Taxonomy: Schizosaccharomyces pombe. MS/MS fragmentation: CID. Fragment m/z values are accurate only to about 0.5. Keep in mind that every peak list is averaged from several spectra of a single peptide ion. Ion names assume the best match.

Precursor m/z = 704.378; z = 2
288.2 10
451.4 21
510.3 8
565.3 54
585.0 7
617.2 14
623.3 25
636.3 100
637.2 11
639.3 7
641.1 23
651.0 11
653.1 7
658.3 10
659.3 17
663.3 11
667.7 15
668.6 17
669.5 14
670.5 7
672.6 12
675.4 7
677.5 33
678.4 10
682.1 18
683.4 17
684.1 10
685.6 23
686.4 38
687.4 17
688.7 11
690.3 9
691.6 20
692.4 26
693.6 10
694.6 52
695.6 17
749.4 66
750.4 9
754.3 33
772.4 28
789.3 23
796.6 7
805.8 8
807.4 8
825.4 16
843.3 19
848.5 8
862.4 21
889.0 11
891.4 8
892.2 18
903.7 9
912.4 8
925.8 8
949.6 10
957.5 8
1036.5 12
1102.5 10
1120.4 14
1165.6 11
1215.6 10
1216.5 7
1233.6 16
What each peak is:
636.3: y5
749.4: y6
565.3: y4
754.3: b7-H2O
772.4: b7
862.4: y7
843.3: b8
659.3: b6
825.4: b8-H2O
1233.6: b11
1120.4: b10
1036.5: y9
1165.6: y10
637.2: y5 iso1
288.2: y2
1215.6: b11-H2O
949.6: y8
1102.5: b10-H2O
750.4: y6 iso1
957.5: b9
First choice: EIESSLIANYLR (0.99)
Modified residues: none
Formula: C62H102N16O21
Explained intensity: 42%
From protein: Probable Rho-GTPase-activating protein 7 (rga7, O94466)
Protein's organism: Schizosaccharomyces pombe
Residues the ladder does not order: E1-I2